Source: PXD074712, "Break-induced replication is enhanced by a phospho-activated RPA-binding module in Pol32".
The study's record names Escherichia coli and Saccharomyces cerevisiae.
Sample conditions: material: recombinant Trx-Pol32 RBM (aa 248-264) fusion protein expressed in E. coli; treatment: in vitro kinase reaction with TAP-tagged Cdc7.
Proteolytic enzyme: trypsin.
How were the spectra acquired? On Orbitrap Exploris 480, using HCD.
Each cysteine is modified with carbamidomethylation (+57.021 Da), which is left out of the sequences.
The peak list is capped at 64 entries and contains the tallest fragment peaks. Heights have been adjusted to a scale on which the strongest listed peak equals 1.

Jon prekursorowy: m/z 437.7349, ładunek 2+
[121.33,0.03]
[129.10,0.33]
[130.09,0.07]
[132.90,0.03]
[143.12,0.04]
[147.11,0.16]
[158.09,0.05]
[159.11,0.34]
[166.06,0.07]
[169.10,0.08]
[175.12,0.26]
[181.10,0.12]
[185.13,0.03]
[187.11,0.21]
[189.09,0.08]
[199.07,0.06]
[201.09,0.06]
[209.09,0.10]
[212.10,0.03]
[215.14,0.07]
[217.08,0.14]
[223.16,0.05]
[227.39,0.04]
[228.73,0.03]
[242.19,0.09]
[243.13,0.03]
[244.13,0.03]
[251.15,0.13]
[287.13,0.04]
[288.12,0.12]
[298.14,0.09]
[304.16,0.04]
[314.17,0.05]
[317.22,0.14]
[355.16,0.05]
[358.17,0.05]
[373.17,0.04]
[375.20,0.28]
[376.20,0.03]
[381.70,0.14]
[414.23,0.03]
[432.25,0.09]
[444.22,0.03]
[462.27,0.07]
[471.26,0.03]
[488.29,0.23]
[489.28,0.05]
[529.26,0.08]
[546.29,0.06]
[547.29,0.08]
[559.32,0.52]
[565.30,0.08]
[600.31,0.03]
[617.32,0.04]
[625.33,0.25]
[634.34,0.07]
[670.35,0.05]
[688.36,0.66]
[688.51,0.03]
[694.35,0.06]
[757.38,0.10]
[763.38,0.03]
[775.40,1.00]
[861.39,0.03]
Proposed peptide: VSEALAER (high, 99%)
Modifications: none; Formula: C36H63N11O14; Error: -0.4 ppm; Share of listed intensity explained: 61%; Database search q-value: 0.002; From protein: Aerobic glycerol-3-phosphate dehydrogenase (glpD, P13035); Residues: 64-71; Species: Escherichia coli; Precursor neutral mass: 873.455 Da; Cleavage: one end was not made by the enzyme; Order not shown by the fragments: none
What each peak is:
[121.33,0.03] (?)
[129.10,0.33] (?)
[130.09,0.07] (?)
[132.90,0.03] (?)
[143.12,0.04] (?)
[147.11,0.16] (?)
[158.09,0.05] (y1-NH3)
[159.11,0.34] (a2)
[166.06,0.07] (?)
[169.10,0.08] (b2-H2O)
[175.12,0.26] (y1)
[181.10,0.12] (?)
[185.13,0.03] (int(AL))
[187.11,0.21] (b2)
[189.09,0.08] (int(SE-CO))
[199.07,0.06] (int(SE-H2O))
[201.09,0.06] (int(EA))
[209.09,0.10] (?)
[212.10,0.03] (?)
[215.14,0.07] (?)
[217.08,0.14] (int(SE))
[223.16,0.05] (?)
[227.39,0.04] (?)
[228.73,0.03] (?)
[242.19,0.09] (?)
[243.13,0.03] (?)
[244.13,0.03] (?)
[251.15,0.13] (?)
[287.13,0.04] (y2-NH3)
[288.12,0.12] (int(SEA))
[298.14,0.09] (b3-H2O)
[304.16,0.04] (y2)
[314.17,0.05] (int(EAL))
[317.22,0.14] (?)
[355.16,0.05] (?)
[358.17,0.05] (y3-NH3)
[373.17,0.04] (?)
[375.20,0.28] (y3)
[376.20,0.03] (?)
[381.70,0.14] (?)
[414.23,0.03] (?)
[432.25,0.09] (?)
[444.22,0.03] (?)
[462.27,0.07] (?)
[471.26,0.03] (y4-NH3)
[488.29,0.23] (y4)
[489.28,0.05] (?)
[529.26,0.08] (?)
[546.29,0.06] (?)
[547.29,0.08] (?)
[559.32,0.52] (y5)
[565.30,0.08] (?)
[600.31,0.03] (?)
[617.32,0.04] (?)
[625.33,0.25] (?)
[634.34,0.07] (?)
[670.35,0.05] (y6-H2O)
[688.36,0.66] (y6)
[688.51,0.03] (?)
[694.35,0.06] (?)
[757.38,0.10] (y7-H2O)
[763.38,0.03] (?)
[775.40,1.00] (y7)
[861.39,0.03] (?)